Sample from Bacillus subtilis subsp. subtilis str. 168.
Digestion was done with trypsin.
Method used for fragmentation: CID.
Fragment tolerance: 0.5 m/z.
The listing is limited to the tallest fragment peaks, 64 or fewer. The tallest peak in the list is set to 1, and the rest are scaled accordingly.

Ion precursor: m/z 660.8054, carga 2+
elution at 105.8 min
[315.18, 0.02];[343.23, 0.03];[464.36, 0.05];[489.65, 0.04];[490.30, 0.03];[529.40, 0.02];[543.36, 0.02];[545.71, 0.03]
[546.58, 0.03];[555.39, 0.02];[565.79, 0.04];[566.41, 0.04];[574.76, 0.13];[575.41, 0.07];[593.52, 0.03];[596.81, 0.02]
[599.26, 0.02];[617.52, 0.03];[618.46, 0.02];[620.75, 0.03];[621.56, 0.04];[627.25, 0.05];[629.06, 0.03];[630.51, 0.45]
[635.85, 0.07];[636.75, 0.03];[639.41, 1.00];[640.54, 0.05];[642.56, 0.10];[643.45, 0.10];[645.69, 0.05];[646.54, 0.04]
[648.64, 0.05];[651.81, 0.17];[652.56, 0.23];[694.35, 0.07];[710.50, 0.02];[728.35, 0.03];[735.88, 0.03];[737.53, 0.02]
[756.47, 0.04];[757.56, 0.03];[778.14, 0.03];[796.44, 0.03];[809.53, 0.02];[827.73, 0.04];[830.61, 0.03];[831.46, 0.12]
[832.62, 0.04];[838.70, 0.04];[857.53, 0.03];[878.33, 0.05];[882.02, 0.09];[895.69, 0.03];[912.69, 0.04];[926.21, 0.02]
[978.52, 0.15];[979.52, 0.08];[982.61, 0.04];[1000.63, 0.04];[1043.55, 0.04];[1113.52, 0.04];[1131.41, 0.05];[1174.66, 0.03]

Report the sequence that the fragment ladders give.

The precursor at m/z 660.8054 with charge 2+ has a neutral mass of 1319.596 Da.

y series, read from the C-terminus, beginning at water plus a proton (19.018):
y? 464.36: +445.34 = a stretch that the mass alone does not identify
y? 694.35: +229.99 = a mass that would fit D + D, or E + T, or M + V
y? 831.46: +137.11 = H
y? 978.52: +147.06 = F
From the last y ion to the whole peptide (MH+): 342.08 = a mass that would fit R + W

Reading from the N-terminal end, the b series starts at a proton (1.007):
b? 343.23: +342.22 = a mass that would fit R + W
b? 490.30: +147.07 = F
b? 627.25: +136.95 = H
b? 728.35: +101.10 = T
b? 857.53: +129.18 = E
b? 1043.55: +186.02 = W
b? 1174.66: +131.11 = M
MH+ less water exceeds the last b ion by 127.93, corresponding to K/Q

These singly charged ions give only part of the sequence: (342.22 Da)FHTEWM(K/Q).

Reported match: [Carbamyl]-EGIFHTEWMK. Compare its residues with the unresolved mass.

- [Carbamyl]-EGI: calculated 342.154, observed 342.22
The whole peptide comes to 1319.597 Da, against 1319.596 measured.

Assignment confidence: 85%
Peak labels:
651.81 → precursor-H2O 2+
978.52 → y(7)
574.76 → y(9) 2+
831.46 → y(6)
979.52 → y(7) isotope
694.35 → y(5)
627.25 → b(5)
464.36 → y(3)
1043.55 → b(8)
832.62 → y(6) isotope
857.53 → b(7)
728.35 → b(6)
490.30 → b(4)
343.23 → b(3)
1174.66 → b(9)
315.18 → a(3)